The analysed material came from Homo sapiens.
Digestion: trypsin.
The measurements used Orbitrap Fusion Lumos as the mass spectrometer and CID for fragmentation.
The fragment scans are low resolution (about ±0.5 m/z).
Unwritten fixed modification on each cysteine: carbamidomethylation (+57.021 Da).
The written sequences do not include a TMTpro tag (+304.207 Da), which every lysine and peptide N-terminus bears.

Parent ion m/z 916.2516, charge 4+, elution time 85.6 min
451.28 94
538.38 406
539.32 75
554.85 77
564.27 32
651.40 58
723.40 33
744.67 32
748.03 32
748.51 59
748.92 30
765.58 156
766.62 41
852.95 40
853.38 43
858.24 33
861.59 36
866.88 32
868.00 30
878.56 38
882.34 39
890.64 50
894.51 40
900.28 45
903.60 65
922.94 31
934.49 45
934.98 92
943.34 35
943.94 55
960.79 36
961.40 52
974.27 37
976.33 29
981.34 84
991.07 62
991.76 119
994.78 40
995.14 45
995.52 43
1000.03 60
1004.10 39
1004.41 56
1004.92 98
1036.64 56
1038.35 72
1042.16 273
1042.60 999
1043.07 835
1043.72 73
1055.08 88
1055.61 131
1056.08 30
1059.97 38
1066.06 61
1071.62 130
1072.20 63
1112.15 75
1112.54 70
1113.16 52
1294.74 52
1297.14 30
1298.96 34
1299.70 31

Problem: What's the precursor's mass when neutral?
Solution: From (m/z − 1.00728) × 4 we get 3660.977 Da.

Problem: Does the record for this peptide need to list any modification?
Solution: No reportable modification.

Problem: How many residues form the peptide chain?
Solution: 24 residues long.

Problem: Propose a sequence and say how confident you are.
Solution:
1. EQNKPDSSPLYIQNPFETSLNISK, 99%

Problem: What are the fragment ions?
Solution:
m/z 451.28: y(1)
m/z 538.38: y(2)
m/z 651.40: y(3)
m/z 765.58: y(4)
m/z 878.56: y(5)
m/z 934.98: b(11)++
m/z 991.07: b(12)++
m/z 1055.08: b(13)++
m/z 1112.15: b(14)++
m/z 539.32: y(2) M+1
m/z 766.62: y(4) M+1

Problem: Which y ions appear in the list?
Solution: y1, y2, y3, y4 and y5.

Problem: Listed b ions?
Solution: b11, b12, b13 and b14.

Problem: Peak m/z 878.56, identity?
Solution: At m/z 878.56 the ion is y(5), which denotes the last 5 residues (LNISK), charge 1+.